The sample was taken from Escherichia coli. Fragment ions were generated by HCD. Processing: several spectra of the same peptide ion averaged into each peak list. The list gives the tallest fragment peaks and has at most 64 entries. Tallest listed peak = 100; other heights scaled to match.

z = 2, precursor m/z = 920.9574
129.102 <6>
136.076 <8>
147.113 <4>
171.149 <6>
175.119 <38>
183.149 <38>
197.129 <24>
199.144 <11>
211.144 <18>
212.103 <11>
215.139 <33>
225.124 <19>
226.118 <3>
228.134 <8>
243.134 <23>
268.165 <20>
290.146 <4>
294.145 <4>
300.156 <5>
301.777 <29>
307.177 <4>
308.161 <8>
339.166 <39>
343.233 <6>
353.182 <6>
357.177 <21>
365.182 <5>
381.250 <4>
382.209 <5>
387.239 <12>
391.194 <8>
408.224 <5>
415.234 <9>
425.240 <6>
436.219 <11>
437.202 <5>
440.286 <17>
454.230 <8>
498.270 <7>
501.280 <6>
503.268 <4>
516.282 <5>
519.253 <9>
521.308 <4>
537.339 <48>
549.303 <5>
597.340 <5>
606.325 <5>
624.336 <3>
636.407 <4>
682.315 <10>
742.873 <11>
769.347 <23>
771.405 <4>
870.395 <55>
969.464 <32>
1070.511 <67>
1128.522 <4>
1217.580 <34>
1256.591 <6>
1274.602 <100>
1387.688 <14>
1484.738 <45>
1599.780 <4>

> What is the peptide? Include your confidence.
ELNPLGFTVTSYQTDR
Probability correct: 0.99
Close rivals: none

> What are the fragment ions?
  175.12 y1
  290.15 y2
  391.19 y3
  519.25 y4
  682.32 y5
  769.35 y6
  870.40 y7
  969.46 y8
  1070.51 y9
  1217.58 y10
  1274.60 y11
  1387.69 y12
  1484.74 y13
  742.87 y13++
  243.13 b2
  357.18 b3
  454.23 b4
  624.34 b6
  771.41 b7
  1256.59 y11-H2O
  225.12 b2-H2O
  339.17 b3-H2O
  436.22 b4-H2O
  437.20 b4-NH3
  549.30 b5-H2O
  606.33 b6-H2O
  215.14 a2
  183.15 internal PL-CO
  211.14 internal PL
  212.10 internal NP
  228.13 internal LN
  268.17 internal PLG
  382.21 internal NPLG
  415.23 internal PLGF
  516.28 internal PLGFT
  136.08 immonium Y

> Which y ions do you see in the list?
y1, y2, y3, y4, y5, y6, y7, y8, y9, y10, y11, y12 and y13.